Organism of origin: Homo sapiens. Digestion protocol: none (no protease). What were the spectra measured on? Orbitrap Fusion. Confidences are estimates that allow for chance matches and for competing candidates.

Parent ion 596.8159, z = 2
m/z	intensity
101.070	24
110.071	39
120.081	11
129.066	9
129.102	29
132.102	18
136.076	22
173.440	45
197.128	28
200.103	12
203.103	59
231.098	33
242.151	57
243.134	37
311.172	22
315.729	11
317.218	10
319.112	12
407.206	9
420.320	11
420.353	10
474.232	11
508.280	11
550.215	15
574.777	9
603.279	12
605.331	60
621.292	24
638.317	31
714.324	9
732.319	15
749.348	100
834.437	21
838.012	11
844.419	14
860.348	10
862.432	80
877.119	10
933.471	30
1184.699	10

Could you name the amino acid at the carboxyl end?
Leucine or isoleucine (L/I)

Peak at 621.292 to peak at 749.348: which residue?
Gap 128.056: glutamine (Q), residue mass 128.059.

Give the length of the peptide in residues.
10 amino acid residues.

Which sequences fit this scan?
KAYEEQLAQL, 0.99

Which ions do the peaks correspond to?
[(101.070, "imm Q"), (132.102, "y1"), (136.076, "imm Y"), (242.151, "y2-H2O"), (243.134, "y2-NH3"), (474.232, "b4-H2O"), (550.215, "int(YEEQ)"), (603.279, "b5-H2O"), (621.292, "b5"), (732.319, "b6-NH3"), (749.348, "b6"), (834.437, "a7"), (844.419, "b7-H2O"), (862.432, "b7"), (933.471, "b8")]